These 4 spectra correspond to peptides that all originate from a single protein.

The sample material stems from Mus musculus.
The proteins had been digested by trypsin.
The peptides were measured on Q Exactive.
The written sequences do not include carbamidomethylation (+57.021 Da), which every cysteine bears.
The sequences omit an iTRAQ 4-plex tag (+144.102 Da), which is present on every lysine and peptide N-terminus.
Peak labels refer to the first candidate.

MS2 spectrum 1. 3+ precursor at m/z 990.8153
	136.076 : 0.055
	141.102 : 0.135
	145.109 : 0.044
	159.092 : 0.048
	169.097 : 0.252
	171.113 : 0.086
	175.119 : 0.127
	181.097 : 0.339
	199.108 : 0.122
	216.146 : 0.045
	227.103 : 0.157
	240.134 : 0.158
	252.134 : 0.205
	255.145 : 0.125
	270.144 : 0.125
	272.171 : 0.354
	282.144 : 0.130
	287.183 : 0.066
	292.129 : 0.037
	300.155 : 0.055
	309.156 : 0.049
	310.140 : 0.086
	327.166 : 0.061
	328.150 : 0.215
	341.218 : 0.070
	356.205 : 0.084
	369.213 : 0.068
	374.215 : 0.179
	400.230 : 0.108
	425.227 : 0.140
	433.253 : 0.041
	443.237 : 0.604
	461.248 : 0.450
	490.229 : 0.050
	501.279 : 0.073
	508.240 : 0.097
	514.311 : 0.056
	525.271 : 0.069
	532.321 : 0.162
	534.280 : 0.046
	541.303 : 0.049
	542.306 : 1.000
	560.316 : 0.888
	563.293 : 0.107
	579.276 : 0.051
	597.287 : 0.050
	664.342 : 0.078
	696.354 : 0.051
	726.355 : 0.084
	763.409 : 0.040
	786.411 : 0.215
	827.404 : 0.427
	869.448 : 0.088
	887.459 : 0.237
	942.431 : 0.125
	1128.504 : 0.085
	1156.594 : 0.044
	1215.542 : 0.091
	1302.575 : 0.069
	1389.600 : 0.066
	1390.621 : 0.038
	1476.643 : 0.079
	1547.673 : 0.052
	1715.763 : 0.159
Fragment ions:
175.119 y_1 +R
272.171 y_2 +P
400.230 y_3 +Q
563.293 y_4 +Y
726.355 y_5 +Y
827.404 y_6 +T
942.431 y_7 +D
1128.504 y_8 +W
1215.542 y_9 +S
1302.575 y_10 +S
1389.600 y_11 +S
1476.643 y_12 +S
1547.673 y_13 +A
1715.763 y_15 +PA
216.146 b_1 +A
287.183 b_2 +A
374.215 b_3 +S
461.248 b_4 +S
560.316 b_5 +V
786.411 b_7 +PE
887.459 b_8 +T
1156.594 b_11 +PTA
255.145 y_2-NH3
356.205 b_3-H2O
443.237 b_4-H2O
542.306 b_5-H2O
869.448 b_8-H2O
433.253 a_4
532.321 a_5
141.102 int PA-CO
169.097 int PA
171.113 int AV
181.097 int TP-H2O
199.108 int TP
227.103 int PE
240.134 int PAA
252.134 int PTA-H2O
270.144 int PTA
282.144 int TPT-H2O
292.129 int YQ
300.155 int TPT
310.140 int PET-H2O
327.166 int PAAS
328.150 int PET
369.213 int PTAV
597.287 int PETPTA
136.076 immonium Y
159.092 immonium W
145.109 cleaved tag
Best hit: AASSVPETPTAVPAASSSSWDTYYQPR (0.99)

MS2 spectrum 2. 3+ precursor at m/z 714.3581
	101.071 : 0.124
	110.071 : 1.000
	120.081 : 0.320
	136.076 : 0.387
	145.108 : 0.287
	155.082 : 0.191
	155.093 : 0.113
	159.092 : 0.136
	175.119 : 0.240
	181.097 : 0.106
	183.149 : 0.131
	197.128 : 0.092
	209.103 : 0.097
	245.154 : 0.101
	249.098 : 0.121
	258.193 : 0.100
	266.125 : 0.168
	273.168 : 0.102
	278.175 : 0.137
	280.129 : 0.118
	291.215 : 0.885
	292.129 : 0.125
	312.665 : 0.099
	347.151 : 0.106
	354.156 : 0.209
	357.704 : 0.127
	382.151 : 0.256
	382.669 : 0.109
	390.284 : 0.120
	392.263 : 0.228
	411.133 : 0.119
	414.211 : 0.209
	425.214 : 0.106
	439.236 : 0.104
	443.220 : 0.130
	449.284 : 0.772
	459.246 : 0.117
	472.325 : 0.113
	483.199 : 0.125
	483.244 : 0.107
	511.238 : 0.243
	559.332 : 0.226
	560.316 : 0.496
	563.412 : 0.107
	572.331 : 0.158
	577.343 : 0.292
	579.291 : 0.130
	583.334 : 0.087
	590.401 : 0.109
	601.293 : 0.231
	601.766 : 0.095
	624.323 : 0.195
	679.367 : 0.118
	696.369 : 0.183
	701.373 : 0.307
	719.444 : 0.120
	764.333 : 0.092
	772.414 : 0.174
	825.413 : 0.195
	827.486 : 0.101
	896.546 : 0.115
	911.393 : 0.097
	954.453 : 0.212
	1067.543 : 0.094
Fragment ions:
175.119 y_1 +R
425.214 y_3 +YS
696.369 y_6 +ASI
825.413 y_7 +E
954.453 y_8 +E
1067.543 y_9 +L
273.168 b_1 +Q
459.246 b_2 +W
572.331 b_3 +L
701.373 b_4 +E
772.414 b_5 +A
101.071 immonium Q
136.076 immonium Y
159.092 immonium W
145.108 cleaved tag
Best hit: QWLEASSQLEEASIYSR (0.99)

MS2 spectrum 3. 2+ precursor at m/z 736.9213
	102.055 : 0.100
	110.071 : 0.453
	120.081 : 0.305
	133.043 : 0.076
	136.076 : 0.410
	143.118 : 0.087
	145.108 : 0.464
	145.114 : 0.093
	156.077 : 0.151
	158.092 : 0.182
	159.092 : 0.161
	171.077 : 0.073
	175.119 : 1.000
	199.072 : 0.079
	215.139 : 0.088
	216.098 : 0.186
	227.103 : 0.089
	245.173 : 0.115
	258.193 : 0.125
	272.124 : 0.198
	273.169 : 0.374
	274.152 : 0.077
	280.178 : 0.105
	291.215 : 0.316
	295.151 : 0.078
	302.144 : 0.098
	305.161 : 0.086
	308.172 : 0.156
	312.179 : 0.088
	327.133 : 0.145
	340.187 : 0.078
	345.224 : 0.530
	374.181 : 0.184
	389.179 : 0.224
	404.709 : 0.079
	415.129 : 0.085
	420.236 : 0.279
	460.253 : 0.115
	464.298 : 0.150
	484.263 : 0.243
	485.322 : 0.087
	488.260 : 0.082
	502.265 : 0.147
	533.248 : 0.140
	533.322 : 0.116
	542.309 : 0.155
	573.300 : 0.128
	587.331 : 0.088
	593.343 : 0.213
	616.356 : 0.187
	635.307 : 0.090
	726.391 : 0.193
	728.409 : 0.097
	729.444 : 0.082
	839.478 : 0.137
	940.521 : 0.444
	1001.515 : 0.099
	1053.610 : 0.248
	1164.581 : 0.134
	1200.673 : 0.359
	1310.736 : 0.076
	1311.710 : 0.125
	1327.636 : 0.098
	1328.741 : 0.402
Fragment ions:
175.119 y_1 +R
312.179 y_2 +H
484.263 y_4 +AT
726.391 y_6 +LE
839.478 y_7 +I
940.521 y_8 +T
1053.610 y_9 +I
1200.673 y_10 +F
273.169 b_1 +Q
420.236 b_2 +F
533.322 b_3 +I
158.092 y_1-NH3
295.151 y_2-NH3
616.356 b_4-H2O
729.444 b_5-H2O
245.173 a_1
728.409 prec-NH3^2+
215.139 int IT
102.055 immonium E
110.071 immonium H
120.081 immonium F
145.108 cleaved tag
Best hit: QFITILEATHR (0.99)

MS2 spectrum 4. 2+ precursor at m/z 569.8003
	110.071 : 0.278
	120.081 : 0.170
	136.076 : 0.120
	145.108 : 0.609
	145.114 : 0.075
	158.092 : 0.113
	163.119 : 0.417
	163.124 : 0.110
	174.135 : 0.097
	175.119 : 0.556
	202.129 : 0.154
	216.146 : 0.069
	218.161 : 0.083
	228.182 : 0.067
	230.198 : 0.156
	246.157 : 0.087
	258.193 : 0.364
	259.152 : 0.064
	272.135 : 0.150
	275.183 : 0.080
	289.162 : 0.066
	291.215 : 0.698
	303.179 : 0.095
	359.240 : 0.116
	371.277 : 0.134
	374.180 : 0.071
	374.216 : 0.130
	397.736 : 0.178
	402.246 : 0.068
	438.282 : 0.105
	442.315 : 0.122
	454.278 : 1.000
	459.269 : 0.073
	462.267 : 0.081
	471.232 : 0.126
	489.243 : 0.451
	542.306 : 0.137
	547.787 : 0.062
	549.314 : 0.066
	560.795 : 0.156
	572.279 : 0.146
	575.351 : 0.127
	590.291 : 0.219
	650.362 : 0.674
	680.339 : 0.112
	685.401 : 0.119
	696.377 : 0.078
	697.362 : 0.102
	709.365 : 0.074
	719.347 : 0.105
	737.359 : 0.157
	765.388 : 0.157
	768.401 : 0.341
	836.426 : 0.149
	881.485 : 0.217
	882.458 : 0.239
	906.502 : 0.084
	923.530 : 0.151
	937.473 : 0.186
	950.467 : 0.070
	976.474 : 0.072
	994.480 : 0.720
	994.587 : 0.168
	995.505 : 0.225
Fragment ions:
175.119 y_1 +R
289.162 y_2 +N
402.246 y_3 +L
549.314 y_4 +F
650.362 y_5 +T
765.388 y_6 +D
836.426 y_7 +A
937.473 y_8 +T
202.129 b_1 +G
303.179 b_2 +T
374.216 b_3 +A
489.243 b_4 +D
590.291 b_5 +T
737.359 b_6 +F
158.092 y_1-NH3
272.135 y_2-NH3
471.232 b_4-H2O
572.279 b_5-H2O
719.347 b_6-H2O
174.135 a_1
275.183 a_2
709.365 a_6
560.795 prec-H2O^2+
120.081 immonium F
145.108 cleaved tag
Best hit: GTADTFLNR (0.99)

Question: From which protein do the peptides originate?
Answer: Phosphatidylserine lipase ABHD16A (Abhd16a, Q9Z1Q2).

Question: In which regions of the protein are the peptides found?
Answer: AASSVPETPTAVPAASSSSWDTYYQPR (25-51), QFITILEATHR (126-136), GTADTFLNR (191-199), QWLEASSQLEEASIYSR (472-488).

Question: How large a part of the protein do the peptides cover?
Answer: The peptides cover 64 of the 558 residues, i.e. 11%.